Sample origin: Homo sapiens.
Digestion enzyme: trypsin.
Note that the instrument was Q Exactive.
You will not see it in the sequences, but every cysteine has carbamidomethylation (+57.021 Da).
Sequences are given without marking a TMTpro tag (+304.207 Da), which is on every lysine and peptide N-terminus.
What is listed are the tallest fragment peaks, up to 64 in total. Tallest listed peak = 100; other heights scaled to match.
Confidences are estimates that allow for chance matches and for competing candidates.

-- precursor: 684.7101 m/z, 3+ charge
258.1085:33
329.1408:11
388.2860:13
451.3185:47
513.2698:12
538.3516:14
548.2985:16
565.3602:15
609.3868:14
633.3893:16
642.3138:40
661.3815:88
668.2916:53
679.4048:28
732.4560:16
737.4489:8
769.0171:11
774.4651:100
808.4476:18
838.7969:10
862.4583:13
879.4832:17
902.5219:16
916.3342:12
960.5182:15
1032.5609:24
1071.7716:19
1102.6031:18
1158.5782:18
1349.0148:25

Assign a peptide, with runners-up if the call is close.
DQLIQEAAAENNK
Confidence in the match: high, 99%

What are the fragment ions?
774.4651 → b4
661.3815 → b3
451.3185 → y1
258.1085 → int. QE
679.4048 → y3
808.4476 → y4
1102.6031 → b7
879.4832 → y5
633.3893 → a3
548.2985 → b2
902.5219 → b5
565.3602 → y2
862.4583 → y5-NH3

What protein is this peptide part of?
Golgin subfamily B member 1 (GOLGB1, Q14789), residues 2495 to 2507.

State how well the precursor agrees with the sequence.
-2.9 ppm, based on a calculated m/z of 684.7121.

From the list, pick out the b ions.
b2, b3, b4, b5 and b7.